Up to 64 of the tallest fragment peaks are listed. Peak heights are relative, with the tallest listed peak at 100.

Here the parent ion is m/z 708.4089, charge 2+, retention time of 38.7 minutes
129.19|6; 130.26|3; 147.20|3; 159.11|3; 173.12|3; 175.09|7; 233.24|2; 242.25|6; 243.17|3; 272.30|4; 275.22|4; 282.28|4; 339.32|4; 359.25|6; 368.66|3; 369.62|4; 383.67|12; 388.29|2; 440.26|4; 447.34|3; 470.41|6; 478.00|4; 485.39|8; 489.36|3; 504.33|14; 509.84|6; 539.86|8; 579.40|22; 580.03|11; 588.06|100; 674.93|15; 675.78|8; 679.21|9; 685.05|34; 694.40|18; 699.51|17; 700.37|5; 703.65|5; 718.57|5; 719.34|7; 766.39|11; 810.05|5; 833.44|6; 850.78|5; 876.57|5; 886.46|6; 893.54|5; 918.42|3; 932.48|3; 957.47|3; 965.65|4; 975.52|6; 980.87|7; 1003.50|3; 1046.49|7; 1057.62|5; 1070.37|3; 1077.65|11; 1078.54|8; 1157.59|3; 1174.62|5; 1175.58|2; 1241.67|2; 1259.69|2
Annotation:
175.09 y(1)
359.25 y(3)
893.54 y(8)
447.34 y(8)^2
1077.65 y(10)
1174.62 y(11)
588.06 y(11)^2
129.19 b(2)
242.25 b(3)
339.32 b(4)
1057.62 b(11)
1241.67 b(13)
876.57 y(8)-NH3
1157.59 y(11)-NH3
699.51 parent-H2O^2
1078.54 y(10) isotope
1175.58 y(11) isotope
Sequence: AGLPPSPALPRPSR
Match confidence: confident
Modified residues: none
Calculated monoisotopic mass: 1414.8045 Da
Intensity explained: 38%
Bond coverage: 6 of 13
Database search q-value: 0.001
Protein: Synaptopodin (Synpo, Q8CC35)
Organism: Mus musculus
Neutral mass: 1414.803 Da

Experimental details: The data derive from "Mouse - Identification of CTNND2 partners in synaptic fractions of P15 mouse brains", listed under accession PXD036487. Organism(s): Mus musculus. The sample: strain: Swiss; material: brain synaptic membrane fraction; time: postnatal day 15. Digestion enzyme: trypsin. Mass spectrometer: Orbitrap Fusion. Fragmentation method: HCD. MS2 resolution: low (0.5 m/z tolerance).